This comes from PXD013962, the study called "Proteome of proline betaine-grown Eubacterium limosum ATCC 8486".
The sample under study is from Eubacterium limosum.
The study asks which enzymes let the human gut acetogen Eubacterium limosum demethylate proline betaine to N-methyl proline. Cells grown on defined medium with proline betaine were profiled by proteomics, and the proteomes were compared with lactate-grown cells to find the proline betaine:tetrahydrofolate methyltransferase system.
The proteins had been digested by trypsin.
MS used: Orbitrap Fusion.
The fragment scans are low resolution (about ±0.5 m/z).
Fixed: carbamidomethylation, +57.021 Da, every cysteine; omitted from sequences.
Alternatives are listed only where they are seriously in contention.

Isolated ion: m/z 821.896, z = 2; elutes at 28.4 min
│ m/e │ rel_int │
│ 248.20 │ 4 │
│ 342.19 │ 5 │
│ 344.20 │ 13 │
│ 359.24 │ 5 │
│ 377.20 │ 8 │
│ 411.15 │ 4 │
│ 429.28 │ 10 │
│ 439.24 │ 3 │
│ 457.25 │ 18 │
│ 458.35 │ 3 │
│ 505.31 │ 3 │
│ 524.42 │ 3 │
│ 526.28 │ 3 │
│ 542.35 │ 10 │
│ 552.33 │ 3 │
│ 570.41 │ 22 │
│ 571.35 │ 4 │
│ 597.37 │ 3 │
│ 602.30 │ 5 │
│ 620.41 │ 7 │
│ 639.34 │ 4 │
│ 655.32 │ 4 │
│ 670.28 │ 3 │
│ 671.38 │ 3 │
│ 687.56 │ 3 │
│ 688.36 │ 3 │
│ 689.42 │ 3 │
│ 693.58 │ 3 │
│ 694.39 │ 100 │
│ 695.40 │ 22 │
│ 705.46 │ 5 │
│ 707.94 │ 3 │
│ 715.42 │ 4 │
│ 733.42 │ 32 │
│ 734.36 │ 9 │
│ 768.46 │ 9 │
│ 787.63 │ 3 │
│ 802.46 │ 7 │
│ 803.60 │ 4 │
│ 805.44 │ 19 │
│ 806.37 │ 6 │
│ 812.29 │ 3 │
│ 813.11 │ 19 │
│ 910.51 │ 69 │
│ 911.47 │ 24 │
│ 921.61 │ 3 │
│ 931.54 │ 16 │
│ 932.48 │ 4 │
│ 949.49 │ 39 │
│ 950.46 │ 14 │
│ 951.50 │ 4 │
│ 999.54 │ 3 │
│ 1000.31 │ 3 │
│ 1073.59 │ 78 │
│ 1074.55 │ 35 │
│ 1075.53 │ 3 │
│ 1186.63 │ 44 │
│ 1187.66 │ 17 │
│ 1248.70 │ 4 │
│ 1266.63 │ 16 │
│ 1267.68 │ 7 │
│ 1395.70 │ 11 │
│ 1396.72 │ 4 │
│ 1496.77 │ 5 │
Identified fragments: y2 248.20, y3 377.20, y5 597.37, y6 694.39, y8 910.51, y9 1073.59, y10 1186.63, y12++ 707.94, b3 344.20, b4 457.25, b5 570.41, b6 733.42, b8 949.49, b11 1266.63, b12 1395.70, b13 1496.77, y3-H2O 359.24, y7-H2O 805.44, b4-H2O 439.24, b5-H2O 552.33, b6-H2O 715.42, b7-H2O 802.46, b8-H2O 931.54, b11-H2O 1248.70, a4 429.28, a5 542.35, a6 705.46, prec-H2O++ 813.11, b4 iso1 458.35, b5 iso1 571.35, y6 iso1 695.40, b6 iso1 734.36, b7-H2O iso1 803.60, y8 iso1 911.47, b8 iso1 950.46, y9 iso1 1074.55, y10 iso1 1187.66, b11 iso1 1267.68
Suggested sequence: LDDILYSEPGYETK
Conf.: very high, 99%
Lower-ranked matches: none
Modifications: none
Chemical formula: C74H111N15O27
Theoretical neutral mass: 1641.7774 Da
Bonds covered: 10 of 13
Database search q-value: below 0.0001